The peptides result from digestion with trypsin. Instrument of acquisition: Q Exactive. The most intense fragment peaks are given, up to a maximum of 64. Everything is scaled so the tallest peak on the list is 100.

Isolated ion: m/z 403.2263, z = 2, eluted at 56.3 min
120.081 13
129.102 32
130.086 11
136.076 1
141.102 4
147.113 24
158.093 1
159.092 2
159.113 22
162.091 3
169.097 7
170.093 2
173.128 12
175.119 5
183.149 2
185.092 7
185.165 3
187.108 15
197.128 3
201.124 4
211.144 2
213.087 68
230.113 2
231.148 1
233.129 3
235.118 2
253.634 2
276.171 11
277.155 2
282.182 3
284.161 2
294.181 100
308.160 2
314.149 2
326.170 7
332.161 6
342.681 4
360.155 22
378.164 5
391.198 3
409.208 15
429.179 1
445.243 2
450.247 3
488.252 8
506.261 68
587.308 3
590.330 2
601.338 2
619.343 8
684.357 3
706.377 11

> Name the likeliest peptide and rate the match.
VSLPDFK
P(correct): 0.99
Competing matches: none

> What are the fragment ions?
[(294.181, "y2"), (506.261, "y4"), (213.087, "int. PD"), (129.102, "y1-H2O"), (147.113, "y1"), (159.113, "a2"), (360.155, "int. PDF"), (187.108, "b2"), (409.208, "y3"), (120.081, "F immonium"), (173.128, "int. SL-CO"), (706.377, "y6"), (130.086, "y1-NH3"), (276.171, "y2-H2O"), (488.252, "y4-H2O"), (619.343, "y5"), (326.170, "int. LPD"), (185.092, "int. PD-CO"), (169.097, "b2-H2O"), (201.124, "int. SL"), (282.182, "b3-H2O"), (391.198, "y3-H2O"), (183.149, "int. LP-CO"), (253.634, "y4^2"), (211.144, "int. LP"), (277.155, "y2-NH3"), (601.338, "y5-H2O")]

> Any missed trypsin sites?
None present.

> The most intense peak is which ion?
The peak at m/z 294.181 comes from y2, that is, the last 2 residues (FK), charge 1+.

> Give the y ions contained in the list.
y1, y2, y3, y4, y5 and y6.

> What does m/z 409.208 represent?
Assignment for m/z 409.208: y3, i.e. the last 3 residues (DFK), charge 1+.